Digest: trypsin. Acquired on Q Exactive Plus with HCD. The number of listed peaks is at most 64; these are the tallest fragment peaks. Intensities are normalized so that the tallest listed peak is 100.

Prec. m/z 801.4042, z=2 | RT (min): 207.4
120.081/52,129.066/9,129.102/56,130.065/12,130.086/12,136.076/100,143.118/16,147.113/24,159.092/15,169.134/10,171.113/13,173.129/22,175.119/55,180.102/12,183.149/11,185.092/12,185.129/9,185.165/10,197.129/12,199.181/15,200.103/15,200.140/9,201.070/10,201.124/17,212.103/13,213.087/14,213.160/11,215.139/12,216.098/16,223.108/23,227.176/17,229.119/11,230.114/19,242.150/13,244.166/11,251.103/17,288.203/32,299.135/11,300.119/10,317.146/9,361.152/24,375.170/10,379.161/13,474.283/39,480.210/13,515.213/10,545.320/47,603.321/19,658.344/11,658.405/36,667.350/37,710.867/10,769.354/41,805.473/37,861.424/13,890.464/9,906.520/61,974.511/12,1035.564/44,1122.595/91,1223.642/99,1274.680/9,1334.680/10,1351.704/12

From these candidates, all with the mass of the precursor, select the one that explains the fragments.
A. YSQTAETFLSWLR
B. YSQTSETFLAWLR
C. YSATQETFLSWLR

Answer: B

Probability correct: 0.99
Ion assignments: y1 (175.119); y2 (288.203); y3 (474.283); y4 (545.320); y5 (658.405); y6 (805.473); y7 (906.520); y8 (1035.564); y9 (1122.595); y10 (1223.642); y11 (1351.704); b2 (251.103); b3 (379.161); b4 (480.210); y10-H2O^2 (603.321); y11-NH3 (1334.680); y11-H2O^2 (667.350); y12-H2O^2 (710.867); b3-H2O (361.152); a2 (223.108); internal LA (185.129); internal QT-H2O (212.103); internal SQ (216.098); internal QT (230.114); internal SQT-H2O (299.135); internal SQT (317.146); imm(F) (120.081); imm(Y) (136.076); imm(W) (159.092)